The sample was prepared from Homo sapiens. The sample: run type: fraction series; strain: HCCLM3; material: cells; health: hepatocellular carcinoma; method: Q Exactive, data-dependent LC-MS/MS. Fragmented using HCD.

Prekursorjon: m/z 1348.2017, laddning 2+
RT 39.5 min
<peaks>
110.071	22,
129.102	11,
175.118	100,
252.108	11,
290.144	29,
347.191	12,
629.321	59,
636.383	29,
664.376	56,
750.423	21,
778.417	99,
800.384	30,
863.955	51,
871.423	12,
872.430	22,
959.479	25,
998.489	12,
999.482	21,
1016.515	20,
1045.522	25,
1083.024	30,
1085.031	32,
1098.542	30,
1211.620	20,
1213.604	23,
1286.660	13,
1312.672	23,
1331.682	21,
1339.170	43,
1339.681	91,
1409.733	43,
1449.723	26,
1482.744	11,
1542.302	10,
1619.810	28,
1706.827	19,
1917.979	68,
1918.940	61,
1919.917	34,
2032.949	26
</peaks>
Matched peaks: 175.118 [y1+]; 290.144 [y2+]; 629.321 [y5+]; 800.384 [y7+]; 871.423 [y8+]; 1098.542 [y10+]; 1211.620 [y11+]; 1312.672 [y12+]; 1449.723 [y13+]; 1619.810 [y15+]; 1917.979 [y18+]; 959.479 [y18++]; 1016.515 [y19++]; 1085.031 [y20++]; 664.376 [b7+]; 778.417 [b8+]; 636.383 [a7+]; 750.423 [a8+]; 1339.170 [prec-H2O++]; 1339.681 [prec-NH3++]; 252.108 [int. HN]; 110.071 [imm. H]
Candidate: LASALAHNPNSGLHTINLAGNPLEDR
ID confidence: probable, 90%
PTMs: none | Molecular formula: C115H187N37O38 | Monoisotopic mass: 2694.3838 Da | Precursor error: +1.9 ppm | Intensity explained: 66% | Bond coverage: 13 of 25 | Taxon: Homo sapiens
Another precursor seems to contribute: RPSTSQTVSTPAPVPVIESTEAIEAK/2 at m/z 1348.21, with 347.191 [y3+]; 1045.522 [b10+]; 1213.604 [b12+]; 1409.733 [b14+]